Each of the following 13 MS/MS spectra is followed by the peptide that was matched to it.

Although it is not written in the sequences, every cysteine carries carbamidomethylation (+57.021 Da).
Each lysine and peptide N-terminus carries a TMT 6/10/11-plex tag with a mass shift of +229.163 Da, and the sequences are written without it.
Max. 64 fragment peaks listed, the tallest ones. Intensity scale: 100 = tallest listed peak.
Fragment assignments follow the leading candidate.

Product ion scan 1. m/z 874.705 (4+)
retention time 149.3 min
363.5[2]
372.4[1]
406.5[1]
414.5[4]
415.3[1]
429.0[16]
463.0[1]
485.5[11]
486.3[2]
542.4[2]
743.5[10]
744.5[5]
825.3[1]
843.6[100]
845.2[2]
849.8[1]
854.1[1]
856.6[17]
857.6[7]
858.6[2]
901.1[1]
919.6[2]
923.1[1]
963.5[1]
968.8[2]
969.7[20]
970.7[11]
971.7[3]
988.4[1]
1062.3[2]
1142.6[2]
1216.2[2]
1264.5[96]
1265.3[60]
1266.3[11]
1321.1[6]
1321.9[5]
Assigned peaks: [(1264.5, "y21++"), (969.7, "b7"), (856.6, "b6"), (429.0, "b6++"), (970.7, "b7 M+1"), (485.5, "b7++"), (743.5, "b5"), (857.6, "b6 M+1"), (1321.1, "y22++"), (744.5, "b5 M+1"), (414.5, "b2"), (542.4, "b3")]
Possible identities:
1. ALQSNIIPFCDEVMQLLLENLGNENVHR, 90%

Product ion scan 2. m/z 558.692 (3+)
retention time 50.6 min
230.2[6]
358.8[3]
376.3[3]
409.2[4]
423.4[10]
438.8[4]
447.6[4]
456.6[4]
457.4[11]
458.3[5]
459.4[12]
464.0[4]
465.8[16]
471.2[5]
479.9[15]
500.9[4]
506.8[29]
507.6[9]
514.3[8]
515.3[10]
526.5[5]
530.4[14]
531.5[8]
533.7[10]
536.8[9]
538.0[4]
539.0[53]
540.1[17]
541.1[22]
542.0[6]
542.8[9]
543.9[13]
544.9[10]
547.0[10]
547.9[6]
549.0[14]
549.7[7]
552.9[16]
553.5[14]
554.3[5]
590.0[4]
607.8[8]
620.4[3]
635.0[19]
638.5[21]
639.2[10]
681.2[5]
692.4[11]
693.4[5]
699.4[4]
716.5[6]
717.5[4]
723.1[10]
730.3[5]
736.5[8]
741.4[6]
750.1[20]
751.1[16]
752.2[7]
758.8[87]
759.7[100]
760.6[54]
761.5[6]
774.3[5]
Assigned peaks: [(552.9, "precursor-H2O+++"), (479.9, "b5++"), (423.4, "b4++"), (515.3, "y2-NH3"), (716.5, "y4"), (358.8, "y4++")]
Possible identities:
1. KSGNLPSKR, 90%

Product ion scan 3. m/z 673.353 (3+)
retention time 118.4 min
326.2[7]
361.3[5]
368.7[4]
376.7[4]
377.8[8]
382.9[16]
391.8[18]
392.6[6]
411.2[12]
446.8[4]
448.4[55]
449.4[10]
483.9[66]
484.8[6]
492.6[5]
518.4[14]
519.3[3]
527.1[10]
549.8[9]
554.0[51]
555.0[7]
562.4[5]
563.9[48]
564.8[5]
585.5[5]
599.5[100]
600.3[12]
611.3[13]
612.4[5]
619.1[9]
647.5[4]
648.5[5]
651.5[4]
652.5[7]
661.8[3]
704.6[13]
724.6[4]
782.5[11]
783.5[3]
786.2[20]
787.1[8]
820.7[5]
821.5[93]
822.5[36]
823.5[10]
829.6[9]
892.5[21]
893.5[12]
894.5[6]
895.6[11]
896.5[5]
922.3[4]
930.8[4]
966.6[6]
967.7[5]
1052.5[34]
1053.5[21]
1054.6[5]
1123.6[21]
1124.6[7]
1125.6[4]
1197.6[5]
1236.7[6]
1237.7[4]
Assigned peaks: [(599.5, "b10++"), (821.5, "y6"), (483.9, "b8++"), (448.4, "y3"), (563.9, "b9++"), (822.5, "y6 M+1"), (1052.5, "y8"), (892.5, "y7"), (1053.5, "y8 M+1"), (1123.6, "y9"), (786.2, "b13++"), (391.8, "b6++"), (704.6, "b12++"), (611.3, "y4"), (411.2, "y6++"), (893.5, "y7 M+1"), (782.5, "b6"), (895.6, "b7"), (527.1, "y8++"), (449.4, "y3 M+1"), (829.6, "b14++"), (619.1, "y10++"), (1124.6, "y9 M+1"), (1236.7, "y10"), (966.6, "b8"), (896.5, "b7 M+1"), (562.4, "y9++"), (612.4, "y4 M+1"), (1197.6, "b10"), (361.3, "y2"), (967.7, "b8 M+1"), (446.8, "y7++"), (651.5, "b5-H2O"), (724.6, "y5"), (1237.7, "y10 M+1"), (783.5, "b6 M+1")]
Possible identities:
1. AHGSSILACAPLYSWR, 99%

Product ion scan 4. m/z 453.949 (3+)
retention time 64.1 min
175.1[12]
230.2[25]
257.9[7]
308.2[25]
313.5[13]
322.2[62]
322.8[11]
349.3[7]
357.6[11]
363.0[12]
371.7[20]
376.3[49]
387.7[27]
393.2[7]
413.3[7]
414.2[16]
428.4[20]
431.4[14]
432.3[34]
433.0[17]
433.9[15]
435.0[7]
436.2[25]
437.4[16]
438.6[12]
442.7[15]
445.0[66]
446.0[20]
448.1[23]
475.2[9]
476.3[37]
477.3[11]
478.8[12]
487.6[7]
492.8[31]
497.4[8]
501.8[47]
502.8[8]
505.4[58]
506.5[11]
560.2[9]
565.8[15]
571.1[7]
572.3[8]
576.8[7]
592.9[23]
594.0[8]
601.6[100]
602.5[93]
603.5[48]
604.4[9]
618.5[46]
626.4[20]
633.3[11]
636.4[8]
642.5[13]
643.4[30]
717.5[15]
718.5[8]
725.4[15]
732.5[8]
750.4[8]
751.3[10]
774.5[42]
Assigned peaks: [(322.2, "b3++"), (505.4, "y2"), (376.3, "y1"), (618.5, "y3"), (492.8, "b6++"), (643.4, "b3"), (448.1, "precursor-H2O+++"), (626.4, "b3-NH3"), (371.7, "b4++"), (428.4, "b5++"), (717.5, "y4"), (506.5, "y2 M+1"), (497.4, "b2-NH3"), (718.5, "y4 M+1"), (257.9, "b2++")]
Possible identities:
1. RQEVLEK, 99%

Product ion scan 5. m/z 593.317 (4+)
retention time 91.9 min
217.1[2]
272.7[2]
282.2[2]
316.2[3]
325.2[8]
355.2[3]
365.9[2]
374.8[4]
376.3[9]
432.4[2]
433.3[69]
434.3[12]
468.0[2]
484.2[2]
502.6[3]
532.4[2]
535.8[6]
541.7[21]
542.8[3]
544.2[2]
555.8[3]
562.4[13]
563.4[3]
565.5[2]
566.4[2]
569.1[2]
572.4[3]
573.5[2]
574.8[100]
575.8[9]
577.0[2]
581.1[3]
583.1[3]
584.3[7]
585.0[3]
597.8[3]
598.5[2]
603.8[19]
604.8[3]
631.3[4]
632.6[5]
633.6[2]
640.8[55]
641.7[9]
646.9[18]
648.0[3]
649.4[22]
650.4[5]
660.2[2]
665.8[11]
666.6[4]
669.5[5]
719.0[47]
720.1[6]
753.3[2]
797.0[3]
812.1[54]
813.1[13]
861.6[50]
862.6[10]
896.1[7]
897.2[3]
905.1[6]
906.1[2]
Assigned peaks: [(433.3, "y2"), (812.1, "b12++"), (861.6, "b13++"), (719.0, "b11++"), (649.4, "y4"), (562.4, "y3"), (434.3, "y2 M+1"), (376.3, "y1"), (325.2, "y4++"), (905.1, "b14++"), (650.4, "y4 M+1"), (631.3, "y4-H2O"), (563.4, "y3 M+1")]
Possible identities:
1. DTIQHQQGEAVWVSEGK, 99%

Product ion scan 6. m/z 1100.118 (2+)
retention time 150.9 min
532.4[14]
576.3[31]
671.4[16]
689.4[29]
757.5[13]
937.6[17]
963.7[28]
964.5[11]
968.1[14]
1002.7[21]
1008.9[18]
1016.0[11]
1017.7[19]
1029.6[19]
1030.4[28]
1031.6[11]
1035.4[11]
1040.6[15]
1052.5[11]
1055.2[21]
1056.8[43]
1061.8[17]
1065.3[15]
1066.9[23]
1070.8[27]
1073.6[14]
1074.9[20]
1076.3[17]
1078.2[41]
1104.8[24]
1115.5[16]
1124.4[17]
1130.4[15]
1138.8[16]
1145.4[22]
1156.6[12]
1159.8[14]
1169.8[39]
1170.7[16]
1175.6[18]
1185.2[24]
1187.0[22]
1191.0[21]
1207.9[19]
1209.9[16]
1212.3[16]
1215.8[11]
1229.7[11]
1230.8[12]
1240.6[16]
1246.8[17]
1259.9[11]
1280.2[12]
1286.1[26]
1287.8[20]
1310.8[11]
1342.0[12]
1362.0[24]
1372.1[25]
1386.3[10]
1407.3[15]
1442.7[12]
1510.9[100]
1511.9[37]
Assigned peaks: [(1510.9, "y14"), (1056.8, "y10"), (1169.8, "y11"), (1511.9, "y14 M+1"), (576.3, "b3"), (689.4, "b4"), (671.4, "b4-H2O"), (1115.5, "a8"), (1170.7, "y11 M+1"), (757.5, "y7"), (1442.7, "b11")]
Possible identities:
1. NMTIPEDILGEIAVSIVR, 90%

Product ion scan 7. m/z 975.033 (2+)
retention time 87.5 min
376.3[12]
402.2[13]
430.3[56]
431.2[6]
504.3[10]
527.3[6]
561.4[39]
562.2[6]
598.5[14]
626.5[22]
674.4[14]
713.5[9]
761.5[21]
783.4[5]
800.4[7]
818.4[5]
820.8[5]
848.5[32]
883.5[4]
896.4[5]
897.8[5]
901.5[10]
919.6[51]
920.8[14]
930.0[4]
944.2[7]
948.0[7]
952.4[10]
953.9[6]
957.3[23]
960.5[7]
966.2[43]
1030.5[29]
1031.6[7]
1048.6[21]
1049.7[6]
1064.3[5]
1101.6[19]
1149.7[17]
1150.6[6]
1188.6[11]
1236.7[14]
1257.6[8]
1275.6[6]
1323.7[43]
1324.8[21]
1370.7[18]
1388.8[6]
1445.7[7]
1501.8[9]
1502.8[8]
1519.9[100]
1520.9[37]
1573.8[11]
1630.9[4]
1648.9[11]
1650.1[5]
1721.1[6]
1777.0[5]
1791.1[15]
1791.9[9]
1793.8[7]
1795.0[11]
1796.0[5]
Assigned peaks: [(1519.9, "y13"), (430.3, "b2"), (919.6, "y7"), (966.2, "precursor-H2O++"), (1323.7, "y11"), (561.4, "y3"), (1520.9, "y13 M+1"), (848.5, "y6"), (1030.5, "b8"), (626.5, "b4"), (761.5, "y5"), (1048.6, "y8"), (1324.8, "y11 M+1"), (1101.6, "b9"), (1370.7, "b12-H2O"), (1149.7, "y9"), (920.8, "y7 M+1"), (674.4, "y4"), (598.5, "a4"), (1236.7, "y10"), (402.2, "a2"), (376.3, "y1"), (1188.6, "b10"), (1648.9, "y14"), (1573.8, "b14"), (901.5, "b7"), (504.3, "y2"), (1501.8, "y13-H2O"), (713.5, "b5"), (1257.6, "b11-H2O"), (800.4, "b6"), (1445.7, "b13"), (431.2, "b2 M+1"), (527.3, "b3"), (1388.8, "b12"), (1275.6, "b11"), (562.2, "y3 M+1"), (1150.6, "y9 M+1"), (1049.7, "y8 M+1"), (1650.1, "y14 M+1"), (1630.9, "y14-H2O"), (883.5, "b7-H2O")]
Possible identities:
1. AEPVSSTEASSLGQK, 99%

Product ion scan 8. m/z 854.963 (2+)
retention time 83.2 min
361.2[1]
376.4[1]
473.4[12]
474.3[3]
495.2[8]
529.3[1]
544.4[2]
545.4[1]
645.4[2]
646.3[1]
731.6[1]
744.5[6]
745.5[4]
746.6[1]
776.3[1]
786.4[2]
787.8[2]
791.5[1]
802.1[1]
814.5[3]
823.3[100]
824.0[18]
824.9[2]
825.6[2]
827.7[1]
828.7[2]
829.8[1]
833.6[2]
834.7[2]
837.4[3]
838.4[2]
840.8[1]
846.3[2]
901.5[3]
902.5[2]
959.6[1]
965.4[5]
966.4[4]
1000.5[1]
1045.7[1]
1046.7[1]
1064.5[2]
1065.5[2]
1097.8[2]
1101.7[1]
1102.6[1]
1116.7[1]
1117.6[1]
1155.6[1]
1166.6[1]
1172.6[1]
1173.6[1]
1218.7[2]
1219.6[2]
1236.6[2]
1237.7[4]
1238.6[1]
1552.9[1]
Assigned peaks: [(473.4, "y2"), (744.5, "y5"), (965.4, "b7"), (745.5, "y5 M+1"), (474.3, "y2 M+1"), (1236.6, "b10"), (645.4, "y4")]
Possible identities:
1. SM(+15.99)EASVDVTAPK, 90%

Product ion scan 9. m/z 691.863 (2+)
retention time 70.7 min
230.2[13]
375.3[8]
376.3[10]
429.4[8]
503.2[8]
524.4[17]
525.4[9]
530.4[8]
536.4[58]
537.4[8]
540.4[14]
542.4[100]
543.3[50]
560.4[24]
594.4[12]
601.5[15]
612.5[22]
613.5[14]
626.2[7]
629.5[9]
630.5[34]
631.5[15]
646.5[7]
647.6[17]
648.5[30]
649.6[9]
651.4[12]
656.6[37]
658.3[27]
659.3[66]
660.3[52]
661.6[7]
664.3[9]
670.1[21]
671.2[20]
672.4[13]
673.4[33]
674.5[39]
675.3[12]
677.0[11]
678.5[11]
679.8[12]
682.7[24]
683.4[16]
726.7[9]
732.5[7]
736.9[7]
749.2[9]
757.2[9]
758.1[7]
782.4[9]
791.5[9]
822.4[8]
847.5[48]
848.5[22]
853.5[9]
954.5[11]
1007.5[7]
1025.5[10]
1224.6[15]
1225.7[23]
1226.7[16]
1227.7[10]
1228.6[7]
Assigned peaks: [(536.4, "y2"), (847.5, "b7"), (682.7, "precursor-H2O++"), (848.5, "b7 M+1"), (601.5, "b5"), (651.4, "y3"), (954.5, "y6"), (1025.5, "y7"), (376.3, "y1"), (782.4, "y4"), (853.5, "y5"), (429.4, "b3"), (530.4, "b4"), (537.4, "y2 M+1"), (732.5, "b6")]
Possible identities:
1. GAATAMDCK, 99%

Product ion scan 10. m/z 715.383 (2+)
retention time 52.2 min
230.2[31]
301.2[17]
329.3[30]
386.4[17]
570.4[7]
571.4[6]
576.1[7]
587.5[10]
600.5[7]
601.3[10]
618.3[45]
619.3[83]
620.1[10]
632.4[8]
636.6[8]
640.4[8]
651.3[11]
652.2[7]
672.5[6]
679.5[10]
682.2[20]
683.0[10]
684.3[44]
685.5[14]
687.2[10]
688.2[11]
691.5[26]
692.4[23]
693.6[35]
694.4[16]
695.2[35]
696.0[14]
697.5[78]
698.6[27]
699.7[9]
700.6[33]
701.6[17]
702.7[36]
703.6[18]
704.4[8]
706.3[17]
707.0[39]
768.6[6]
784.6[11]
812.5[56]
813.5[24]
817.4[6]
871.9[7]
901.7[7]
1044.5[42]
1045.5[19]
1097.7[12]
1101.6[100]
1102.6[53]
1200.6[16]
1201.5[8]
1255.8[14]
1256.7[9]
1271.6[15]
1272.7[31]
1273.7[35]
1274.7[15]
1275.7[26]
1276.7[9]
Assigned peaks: [(1101.6, "y11"), (812.5, "b6"), (1102.6, "y11 M+1"), (618.3, "y6"), (684.3, "b5"), (1044.5, "y10"), (329.3, "b1"), (813.5, "b6 M+1"), (1045.5, "y10 M+1"), (386.4, "b2"), (301.2, "a1"), (706.3, "precursor-H2O++"), (1255.8, "b11"), (685.5, "b5 M+1"), (1097.7, "b9"), (601.3, "y6-NH3"), (1256.7, "b11 M+1"), (570.4, "b4")]
Possible identities:
1. VGPSNQPSTSAR, 99%

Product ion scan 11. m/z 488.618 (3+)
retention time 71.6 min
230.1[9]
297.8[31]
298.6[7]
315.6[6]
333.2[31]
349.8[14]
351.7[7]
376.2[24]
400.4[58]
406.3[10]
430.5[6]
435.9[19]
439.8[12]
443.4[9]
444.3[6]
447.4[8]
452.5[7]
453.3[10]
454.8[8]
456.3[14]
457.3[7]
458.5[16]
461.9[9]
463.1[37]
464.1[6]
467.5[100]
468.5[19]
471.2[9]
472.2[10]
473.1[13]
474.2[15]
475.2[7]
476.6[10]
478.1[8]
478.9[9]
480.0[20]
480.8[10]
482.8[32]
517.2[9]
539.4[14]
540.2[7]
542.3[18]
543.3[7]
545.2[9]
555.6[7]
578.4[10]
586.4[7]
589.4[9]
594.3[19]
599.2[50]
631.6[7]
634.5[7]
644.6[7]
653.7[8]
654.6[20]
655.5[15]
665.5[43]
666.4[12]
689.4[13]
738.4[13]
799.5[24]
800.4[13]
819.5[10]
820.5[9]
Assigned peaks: [(400.4, "y4++"), (665.5, "b5"), (463.1, "b7++"), (482.8, "precursor-H2O+++"), (333.2, "b5++"), (297.8, "b4++"), (799.5, "y4"), (376.2, "y1"), (435.9, "y5++"), (594.3, "b4"), (539.4, "y2"), (800.4, "y4 M+1"), (666.4, "b5 M+1"), (589.4, "y8++"), (351.7, "y3++")]
Possible identities:
1. GAVHAPYYK, 99%

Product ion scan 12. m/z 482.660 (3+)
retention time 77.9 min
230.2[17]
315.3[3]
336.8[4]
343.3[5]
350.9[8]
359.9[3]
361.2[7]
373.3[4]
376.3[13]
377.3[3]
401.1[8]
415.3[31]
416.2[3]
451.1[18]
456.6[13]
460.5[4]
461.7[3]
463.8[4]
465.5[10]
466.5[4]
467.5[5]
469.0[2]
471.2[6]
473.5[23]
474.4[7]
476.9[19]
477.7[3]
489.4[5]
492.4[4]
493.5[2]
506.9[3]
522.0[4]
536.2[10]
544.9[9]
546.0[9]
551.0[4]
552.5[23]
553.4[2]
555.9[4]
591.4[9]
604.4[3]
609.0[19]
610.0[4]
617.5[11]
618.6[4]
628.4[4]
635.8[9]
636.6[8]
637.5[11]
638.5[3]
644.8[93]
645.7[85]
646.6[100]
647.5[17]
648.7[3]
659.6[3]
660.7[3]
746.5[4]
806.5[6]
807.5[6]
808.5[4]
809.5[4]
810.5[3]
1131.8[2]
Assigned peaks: [(415.3, "y2-H2O or b3++"), (552.5, "y6++"), (476.9, "precursor-H2O+++"), (451.1, "b4++"), (376.3, "y1"), (617.5, "y4"), (536.2, "b6++"), (350.9, "b2++"), (343.3, "b1"), (746.5, "y5"), (618.6, "y4 M+1"), (377.3, "y1 M+1"), (315.3, "a1")]
Possible identities:
1. IKEAIGK, 99%

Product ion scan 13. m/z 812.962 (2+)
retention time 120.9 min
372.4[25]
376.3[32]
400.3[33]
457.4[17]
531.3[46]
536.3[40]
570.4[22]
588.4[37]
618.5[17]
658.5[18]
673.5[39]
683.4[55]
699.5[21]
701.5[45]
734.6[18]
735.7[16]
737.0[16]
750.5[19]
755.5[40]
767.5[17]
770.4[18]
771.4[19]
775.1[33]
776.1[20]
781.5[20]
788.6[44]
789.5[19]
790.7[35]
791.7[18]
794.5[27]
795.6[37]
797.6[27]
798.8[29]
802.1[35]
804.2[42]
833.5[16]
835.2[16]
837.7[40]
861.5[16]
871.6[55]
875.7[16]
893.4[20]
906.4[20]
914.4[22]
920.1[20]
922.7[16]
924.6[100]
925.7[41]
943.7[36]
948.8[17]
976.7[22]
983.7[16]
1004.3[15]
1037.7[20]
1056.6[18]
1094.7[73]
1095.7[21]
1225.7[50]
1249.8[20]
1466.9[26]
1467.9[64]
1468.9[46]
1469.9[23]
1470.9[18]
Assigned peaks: [(924.6, "y6"), (1094.7, "y8"), (1225.7, "y9"), (531.3, "b3"), (701.5, "b5"), (788.6, "b6"), (804.2, "precursor-H2O++"), (925.7, "y6 M+1"), (837.7, "y5"), (536.3, "y2"), (588.4, "b4"), (400.3, "b2"), (376.3, "y1"), (372.4, "a2"), (570.4, "b4-H2O"), (976.7, "b8"), (1095.7, "y8 M+1"), (1037.7, "y7"), (1249.8, "b10"), (750.5, "y4"), (789.5, "b6 M+1"), (875.7, "b7")]
Possible identities:
1. GLMGISSTLCK, 99%

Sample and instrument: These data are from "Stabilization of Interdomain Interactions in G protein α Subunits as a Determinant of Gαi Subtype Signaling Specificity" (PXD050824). Taxonomy: Homo sapiens. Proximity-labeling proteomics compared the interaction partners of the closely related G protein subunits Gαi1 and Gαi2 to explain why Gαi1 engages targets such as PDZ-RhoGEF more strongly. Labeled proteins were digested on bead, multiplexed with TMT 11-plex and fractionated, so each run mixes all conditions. The proteins had been digested by trypsin. The fragmentation method was CID, and the measurements were made on Orbitrap Fusion. Low-resolution MS/MS; allow 0.5 m/z on fragment masses.